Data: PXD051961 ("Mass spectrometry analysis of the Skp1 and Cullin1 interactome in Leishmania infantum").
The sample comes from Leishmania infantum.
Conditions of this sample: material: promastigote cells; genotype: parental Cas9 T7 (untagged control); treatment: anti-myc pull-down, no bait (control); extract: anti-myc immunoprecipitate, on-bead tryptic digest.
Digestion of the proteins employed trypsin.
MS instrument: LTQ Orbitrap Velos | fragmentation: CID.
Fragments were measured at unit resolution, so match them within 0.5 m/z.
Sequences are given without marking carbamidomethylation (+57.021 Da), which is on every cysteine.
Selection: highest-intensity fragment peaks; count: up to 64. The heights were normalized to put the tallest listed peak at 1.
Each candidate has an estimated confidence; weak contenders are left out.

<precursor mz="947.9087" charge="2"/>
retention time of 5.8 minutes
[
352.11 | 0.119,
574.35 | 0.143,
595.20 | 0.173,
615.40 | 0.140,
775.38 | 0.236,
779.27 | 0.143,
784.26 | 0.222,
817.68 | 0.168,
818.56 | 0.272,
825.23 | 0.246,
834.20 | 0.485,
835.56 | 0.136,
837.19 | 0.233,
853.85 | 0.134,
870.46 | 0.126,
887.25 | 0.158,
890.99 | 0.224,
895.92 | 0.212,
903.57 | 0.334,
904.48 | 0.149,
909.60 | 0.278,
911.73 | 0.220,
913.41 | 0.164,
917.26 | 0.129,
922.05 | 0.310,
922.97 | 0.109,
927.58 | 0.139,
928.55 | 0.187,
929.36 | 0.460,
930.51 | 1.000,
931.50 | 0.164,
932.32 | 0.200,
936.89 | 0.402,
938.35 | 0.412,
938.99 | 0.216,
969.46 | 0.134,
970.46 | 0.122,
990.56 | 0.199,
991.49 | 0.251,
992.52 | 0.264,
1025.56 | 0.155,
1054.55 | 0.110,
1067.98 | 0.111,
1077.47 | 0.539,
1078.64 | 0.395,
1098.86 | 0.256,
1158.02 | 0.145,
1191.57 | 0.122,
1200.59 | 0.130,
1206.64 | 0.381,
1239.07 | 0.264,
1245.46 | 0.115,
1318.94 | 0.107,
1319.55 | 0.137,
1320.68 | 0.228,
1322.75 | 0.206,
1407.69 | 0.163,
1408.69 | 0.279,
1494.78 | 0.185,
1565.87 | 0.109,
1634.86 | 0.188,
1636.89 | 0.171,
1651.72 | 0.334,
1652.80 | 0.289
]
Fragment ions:
y6: 615.40
y7: 775.38
y8: 903.57
y9: 990.56
y10: 1077.47
y11: 1206.64
y12: 1320.68
y13: 1407.69
y14: 1494.78
y15: 1565.87
y16++: 834.20
b8: 818.56
b10: 992.52
b14: 1408.69
b16: 1651.72
b13-H2O: 1319.55
precursor-H2O++: 938.99
y8 isotope: 904.48
y10 isotope: 1078.64
b16 isotope: 1652.80
Best match: IDTASSNESSQCGANEPK
Confidence: confident, 99%
Calculated mass: 1893.8010 Da | Matched intensity: 37% | Bond coverage: 13 of 17 | Species: Leishmania infantum | Measured neutral mass: 1893.803 Da